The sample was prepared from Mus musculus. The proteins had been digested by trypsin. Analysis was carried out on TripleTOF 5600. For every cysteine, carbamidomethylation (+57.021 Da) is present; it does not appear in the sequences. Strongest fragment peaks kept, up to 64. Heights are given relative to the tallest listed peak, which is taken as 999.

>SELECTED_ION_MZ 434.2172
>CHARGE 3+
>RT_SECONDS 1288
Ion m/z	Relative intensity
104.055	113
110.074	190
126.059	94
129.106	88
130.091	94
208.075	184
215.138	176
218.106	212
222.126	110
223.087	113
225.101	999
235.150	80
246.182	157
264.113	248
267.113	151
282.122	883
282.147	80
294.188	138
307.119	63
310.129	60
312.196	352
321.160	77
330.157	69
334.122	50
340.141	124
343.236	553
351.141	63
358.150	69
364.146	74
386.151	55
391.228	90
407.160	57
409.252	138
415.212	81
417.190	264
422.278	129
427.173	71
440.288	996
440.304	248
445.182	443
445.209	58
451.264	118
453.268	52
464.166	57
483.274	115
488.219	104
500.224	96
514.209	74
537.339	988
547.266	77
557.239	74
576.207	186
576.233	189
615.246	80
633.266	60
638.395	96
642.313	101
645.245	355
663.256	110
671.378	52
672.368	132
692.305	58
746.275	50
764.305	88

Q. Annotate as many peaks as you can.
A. 246.18: y2 +VK, 343.24: y3 +P, 440.29: y4 +P, 537.34: y5 +P, 638.40: y6 +T, 225.10: b2 +SH, 282.12: b3 +G, 445.18: b4 +Y, 576.23: b5 +M, 663.26: b6 +S, 764.31: b7 +T, 422.28: y4-H2O, 264.11: b3-H2O, 427.17: b4-H2O, 645.25: b6-H2O, 417.19: a4, 358.15: HGY internal, 104.06: immonium M, 110.07: immonium H

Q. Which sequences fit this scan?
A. SHGYMSTPPPVK - 99%

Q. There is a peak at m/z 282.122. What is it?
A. That peak, m/z 282.122, is b3: the first 3 residues (SHG), charge 1+.

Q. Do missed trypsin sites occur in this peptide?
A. None present.

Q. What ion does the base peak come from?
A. The ion b2 gives the peak at m/z 225.101; it corresponds to the first 2 residues (SH), charge 1+.